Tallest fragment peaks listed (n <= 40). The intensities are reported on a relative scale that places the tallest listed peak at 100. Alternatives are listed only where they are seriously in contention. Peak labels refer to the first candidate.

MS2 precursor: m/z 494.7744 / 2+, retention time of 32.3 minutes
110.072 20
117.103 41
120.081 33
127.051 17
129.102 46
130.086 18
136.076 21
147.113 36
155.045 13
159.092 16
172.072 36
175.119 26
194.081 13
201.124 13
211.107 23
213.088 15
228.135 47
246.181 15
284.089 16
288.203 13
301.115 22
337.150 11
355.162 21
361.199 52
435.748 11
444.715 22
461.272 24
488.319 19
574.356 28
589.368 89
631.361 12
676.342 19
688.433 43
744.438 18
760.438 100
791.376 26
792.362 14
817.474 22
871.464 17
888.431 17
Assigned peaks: 175.119 (y1 +R), 288.203 (y2 +L), 488.319 (y4 +SI), 589.368 (y5 +T), 688.433 (y6 +V), 817.474 (y7 +E), 172.072 (b2 +GN), 301.115 (b3 +E), 155.045 (b2-NH3), 284.089 (b3-NH3)
Peptide call: GNEVTSILR [99%]
Backbone bonds with an ion: 6 of 8; From protein: Alkaline phosphatase, tissue-nonspecific isozyme isoform X1 (alp3, A0AC58H9U2); Taxon: Danio rerio; Observed mass: 987.534 Da

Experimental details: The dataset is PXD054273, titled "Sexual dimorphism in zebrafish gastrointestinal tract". The sample was taken from Danio rerio. The proteins had been digested by trypsin. MS instrument: Q Exactive HF | fragmentation: HCD.